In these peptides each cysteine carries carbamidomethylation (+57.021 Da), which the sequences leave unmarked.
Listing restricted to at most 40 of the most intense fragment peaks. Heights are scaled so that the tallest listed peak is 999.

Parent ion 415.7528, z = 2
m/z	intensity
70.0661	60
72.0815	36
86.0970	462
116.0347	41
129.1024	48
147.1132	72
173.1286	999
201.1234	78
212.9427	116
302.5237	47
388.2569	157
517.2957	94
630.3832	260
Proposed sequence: SLLELGAK (0.99)
Mods: none
Calculated mass: 829.4909 Da
Bond coverage: 4 of 7
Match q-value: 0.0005
Measured neutral mass: 829.491 Da
Order taken from the database: S1-L2, L5-A7
Peak assignments: 86.0970 [imm. L/I] | 129.1024 [y_1-H2O] | 147.1132 [y_1] | 173.1286 [a_2] | 201.1234 [b_2] | 388.2569 [y_4] | 517.2957 [y_5] | 630.3832 [y_6]

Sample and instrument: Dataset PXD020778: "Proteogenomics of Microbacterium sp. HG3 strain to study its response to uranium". Biological source: Microbacterium sp. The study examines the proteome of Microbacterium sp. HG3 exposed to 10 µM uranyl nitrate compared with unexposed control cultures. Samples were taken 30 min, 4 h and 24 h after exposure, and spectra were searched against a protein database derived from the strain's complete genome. Conditions of this sample: strain: HG3. Proteins were cut into peptides with trypsin. The peptides were measured on Q Exactive HF.